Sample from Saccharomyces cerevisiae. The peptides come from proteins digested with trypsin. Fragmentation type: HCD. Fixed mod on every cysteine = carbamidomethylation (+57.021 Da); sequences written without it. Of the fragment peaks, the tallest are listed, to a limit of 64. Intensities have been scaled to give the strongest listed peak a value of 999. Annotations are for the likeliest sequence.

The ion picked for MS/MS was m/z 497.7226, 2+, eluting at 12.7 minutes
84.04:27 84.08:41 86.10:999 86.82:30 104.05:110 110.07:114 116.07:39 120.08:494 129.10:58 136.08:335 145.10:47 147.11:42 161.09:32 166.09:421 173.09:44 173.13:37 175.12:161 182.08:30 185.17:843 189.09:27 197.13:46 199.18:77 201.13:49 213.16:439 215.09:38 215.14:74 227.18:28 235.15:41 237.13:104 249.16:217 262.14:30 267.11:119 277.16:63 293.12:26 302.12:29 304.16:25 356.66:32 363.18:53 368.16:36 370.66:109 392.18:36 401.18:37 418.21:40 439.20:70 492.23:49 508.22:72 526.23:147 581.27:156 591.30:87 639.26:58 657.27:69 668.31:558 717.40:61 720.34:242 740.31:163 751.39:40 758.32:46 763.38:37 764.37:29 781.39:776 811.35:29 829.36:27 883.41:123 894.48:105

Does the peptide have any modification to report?
No, nothing to report.

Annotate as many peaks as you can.
  166.09 y1 +F
  237.13 y2 +A
  267.11 b2 +HE
  368.16 b3 +T
  439.20 b4 +A
  526.23 b5 +S
  657.27 b6 +M
  758.32 b7 +T
  829.36 b8 +A
  508.22 b5-H2O
  639.26 b6-H2O
  740.31 b7-H2O
  370.66 b7-H2O++
  811.35 b8-H2O
  84.04 imm. E-H2O
  104.05 imm. M
  110.07 imm. H
  120.08 imm. F

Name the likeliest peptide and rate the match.
HETASMTAF, probability 99%

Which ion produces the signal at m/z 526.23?
That peak, m/z 526.23, is b5: the first 5 residues (HETAS), charge 1+.

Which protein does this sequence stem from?
Glutamine synthetase (GLN1, P32288), residues 297 to 305.

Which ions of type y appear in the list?
y1 and y2.

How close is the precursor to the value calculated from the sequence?
Taking 497.7186 as the calculated m/z, the error equals +8.1 ppm.